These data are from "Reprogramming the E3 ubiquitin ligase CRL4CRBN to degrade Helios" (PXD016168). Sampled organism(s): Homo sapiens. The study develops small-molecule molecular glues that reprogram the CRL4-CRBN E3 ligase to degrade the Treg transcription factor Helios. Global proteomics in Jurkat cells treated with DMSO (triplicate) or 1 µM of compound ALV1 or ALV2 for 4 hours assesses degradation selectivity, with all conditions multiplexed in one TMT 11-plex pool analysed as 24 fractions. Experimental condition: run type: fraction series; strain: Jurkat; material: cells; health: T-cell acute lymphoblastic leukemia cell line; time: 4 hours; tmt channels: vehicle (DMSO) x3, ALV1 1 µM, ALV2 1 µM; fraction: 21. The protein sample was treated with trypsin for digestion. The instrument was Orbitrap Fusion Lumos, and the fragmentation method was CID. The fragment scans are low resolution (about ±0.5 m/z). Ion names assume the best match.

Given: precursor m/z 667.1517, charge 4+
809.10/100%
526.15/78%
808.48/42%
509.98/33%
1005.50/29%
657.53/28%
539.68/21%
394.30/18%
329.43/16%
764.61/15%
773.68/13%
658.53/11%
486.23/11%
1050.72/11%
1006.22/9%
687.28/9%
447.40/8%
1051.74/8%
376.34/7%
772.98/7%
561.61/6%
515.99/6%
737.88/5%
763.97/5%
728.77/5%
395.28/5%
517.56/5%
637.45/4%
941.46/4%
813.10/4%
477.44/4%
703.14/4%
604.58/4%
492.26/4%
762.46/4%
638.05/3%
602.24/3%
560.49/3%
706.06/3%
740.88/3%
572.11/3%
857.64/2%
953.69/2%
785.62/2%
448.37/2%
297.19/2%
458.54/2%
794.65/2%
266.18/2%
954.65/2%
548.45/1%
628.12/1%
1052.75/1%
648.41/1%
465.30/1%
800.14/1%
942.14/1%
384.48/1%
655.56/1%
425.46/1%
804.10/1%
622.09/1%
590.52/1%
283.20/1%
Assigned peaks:
329.43	y4²⁺
376.34	y1
447.40	y2
448.37	y2 iso1
477.44	y7²⁺
526.15	y8²⁺
560.49	y3
561.61	y9²⁺
657.53	y4
658.53	y4 iso1
687.28	b12²⁺
772.98	b14²⁺
785.62	y5
808.48	b15²⁺
953.69	y7
954.65	y7 iso1
1005.50	b19²⁺
1050.72	y8
1051.74	y8 iso1
Interpretation: (tmt)-SLHSAGPPLLAVTAAPPAQPLAK(tmt), 0.99
Modifications: a TMT 6/10/11-plex tag on the N-terminus and a TMT 6/10/11-plex tag on K23
Precursor error: +1.7 ppm
Explained intensity: 46%
Taxon: Homo sapiens
Neutral mass: 2664.578 Da
Residues the ladder does not order: S1-V12, T13-A14, P17-A18